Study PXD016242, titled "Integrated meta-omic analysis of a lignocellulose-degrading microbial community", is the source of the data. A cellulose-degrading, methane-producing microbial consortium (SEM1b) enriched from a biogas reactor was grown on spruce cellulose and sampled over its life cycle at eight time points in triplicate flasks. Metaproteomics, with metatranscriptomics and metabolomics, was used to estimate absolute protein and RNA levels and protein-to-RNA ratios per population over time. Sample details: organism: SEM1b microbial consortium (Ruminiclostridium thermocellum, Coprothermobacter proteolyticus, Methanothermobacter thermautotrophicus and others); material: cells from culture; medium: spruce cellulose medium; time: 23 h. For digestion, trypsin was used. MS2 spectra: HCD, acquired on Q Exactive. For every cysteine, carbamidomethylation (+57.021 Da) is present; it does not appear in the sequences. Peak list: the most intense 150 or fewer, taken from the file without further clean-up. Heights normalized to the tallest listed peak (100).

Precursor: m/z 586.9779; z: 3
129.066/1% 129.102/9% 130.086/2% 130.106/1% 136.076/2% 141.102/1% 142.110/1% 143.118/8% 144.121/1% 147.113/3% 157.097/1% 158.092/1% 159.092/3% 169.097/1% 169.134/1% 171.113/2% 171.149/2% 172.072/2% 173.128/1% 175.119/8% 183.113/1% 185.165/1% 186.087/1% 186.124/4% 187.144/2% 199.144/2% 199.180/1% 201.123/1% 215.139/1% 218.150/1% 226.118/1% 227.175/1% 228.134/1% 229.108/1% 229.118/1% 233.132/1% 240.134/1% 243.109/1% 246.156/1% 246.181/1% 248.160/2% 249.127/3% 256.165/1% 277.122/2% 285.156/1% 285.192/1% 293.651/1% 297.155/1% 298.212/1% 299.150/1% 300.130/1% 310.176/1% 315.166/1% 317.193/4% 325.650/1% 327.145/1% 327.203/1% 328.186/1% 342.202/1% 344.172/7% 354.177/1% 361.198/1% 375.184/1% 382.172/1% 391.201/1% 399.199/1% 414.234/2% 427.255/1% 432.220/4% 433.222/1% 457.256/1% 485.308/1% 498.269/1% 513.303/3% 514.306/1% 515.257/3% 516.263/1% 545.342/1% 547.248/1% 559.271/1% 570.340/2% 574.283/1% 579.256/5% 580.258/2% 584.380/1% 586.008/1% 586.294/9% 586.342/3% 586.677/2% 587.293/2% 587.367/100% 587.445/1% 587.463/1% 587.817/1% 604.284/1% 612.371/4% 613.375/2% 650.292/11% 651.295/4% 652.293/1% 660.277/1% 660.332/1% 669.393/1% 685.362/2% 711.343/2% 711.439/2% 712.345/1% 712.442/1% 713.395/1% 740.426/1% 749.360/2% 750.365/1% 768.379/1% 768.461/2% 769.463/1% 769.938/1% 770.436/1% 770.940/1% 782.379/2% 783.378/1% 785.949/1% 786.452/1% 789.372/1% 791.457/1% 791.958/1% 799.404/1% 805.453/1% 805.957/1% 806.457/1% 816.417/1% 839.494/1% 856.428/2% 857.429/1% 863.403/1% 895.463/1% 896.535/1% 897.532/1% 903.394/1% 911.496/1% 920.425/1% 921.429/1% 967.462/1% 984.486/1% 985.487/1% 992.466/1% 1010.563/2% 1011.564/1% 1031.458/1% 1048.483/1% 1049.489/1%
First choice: GKEVVVVGAGNVAM(+15.99)DAAR
Chance of being right: 99%
Alternative assignments: -
Theoretical neutral mass: 1757.9094 Da
Precursor error: +1.4 ppm
Backbone bonds with an ion: 16 of 17
Species: Coprothermobacter proteolyticus
Fragment annotation: 175.119 y1, 246.156 y2, 317.193 y3, 432.220 y4, 579.256 y5, 650.292 y6, 325.650 y6(2+), 749.360 y7, 375.184 y7(2+), 863.403 y8, 920.425 y9, 1048.483 y11, 574.283 y12(2+), 186.124 b2, 315.166 b3, 414.234 b4, 513.303 b5, 612.371 b6, 711.439 b7, 768.461 b8, 839.494 b9, 1010.563 b11, 158.092 y1-NH3, 515.257 y5-CH4SO, 586.294 y6-CH4SO, 293.651 y6-CH4SO(2+), 685.362 y7-CH4SO, 799.404 y8-CH4SO, 856.428 y9-CH4SO, 903.394 y9-NH3, 984.486 y11-CH4SO, 1031.458 y11-NH3, 169.097 b2-NH3, 297.155 b3-H2O, 485.308 a5, 584.380 a6, 186.087 int. GAG, 228.134 int. VGA, 243.109 int. AGN, 256.165 int. VVG, 285.156 int. NVA, 298.212 int. VVV, 300.130 int. GAGN, 310.176 int. EVV-H2O, 327.203 int. VVGA, 328.186 int. EVV, 427.255 int. EVVV, 433.222 y4+i, 514.306 b5+i, 516.263 y5-CH4SO+i, 580.258 y5+i, 587.293 y6-CH4SO+i, 613.375 b6+i, 651.295 y6+i, 652.293 y6+2i, 712.442 b7+i, 750.365 y7+i, 769.463 b8+i, 857.429 y9-CH4SO+i, 921.429 y9+i, 985.487 y11-CH4SO+i, 1011.564 b11+i, 1049.489 y11+i